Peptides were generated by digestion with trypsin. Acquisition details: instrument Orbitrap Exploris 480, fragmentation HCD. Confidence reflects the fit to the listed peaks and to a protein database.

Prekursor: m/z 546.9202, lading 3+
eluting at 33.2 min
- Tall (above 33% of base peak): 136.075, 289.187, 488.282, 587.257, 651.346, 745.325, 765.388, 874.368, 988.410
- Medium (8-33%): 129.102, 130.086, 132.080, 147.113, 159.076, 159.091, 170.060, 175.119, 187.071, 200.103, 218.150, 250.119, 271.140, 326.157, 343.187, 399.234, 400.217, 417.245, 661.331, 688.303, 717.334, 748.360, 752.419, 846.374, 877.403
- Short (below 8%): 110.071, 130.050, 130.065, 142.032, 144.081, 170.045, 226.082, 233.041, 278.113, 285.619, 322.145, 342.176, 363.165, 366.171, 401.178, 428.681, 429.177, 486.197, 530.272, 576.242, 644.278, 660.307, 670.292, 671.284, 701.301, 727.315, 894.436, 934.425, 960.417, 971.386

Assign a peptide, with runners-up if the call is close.
WREDTGENYAQAAK (99%)

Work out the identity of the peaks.
imm. Y	136.075
y5	488.282
b6	745.325
b7	874.368
b8	988.410
y6	651.346
y3	289.187
y7	765.388
b4	587.257
y1	147.113
y4	417.245
y1-H2O	129.102
y2	218.150
b5	688.303
imm. W	159.091
y4-NH3	400.217
a7	846.374
int AQA	271.140
int GE	187.071
y7-NH3	748.360
int AQ	200.103
y1-NH3	130.086
int NY-CO	250.119
b2-NH3	326.157
y4-H2O	399.234
a6	717.334
b2	343.187
y8-NH3	877.403
int TG	159.076
b6-H2O	727.315
int NY	278.113
b5-H2O	670.292
a8	960.417
b7-NH3++	429.177
a5	660.307
b4-NH3++	285.619
int RED	401.178
int YAQ	363.165
y9-NH3	934.425
b7-H2O++	428.681
b8-NH3++	486.197
int AQAA	342.176
b5-NH3	671.284
b9++	576.242
y8	894.436
b8-NH3	971.386

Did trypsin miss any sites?
Total missed: 1 (after R2).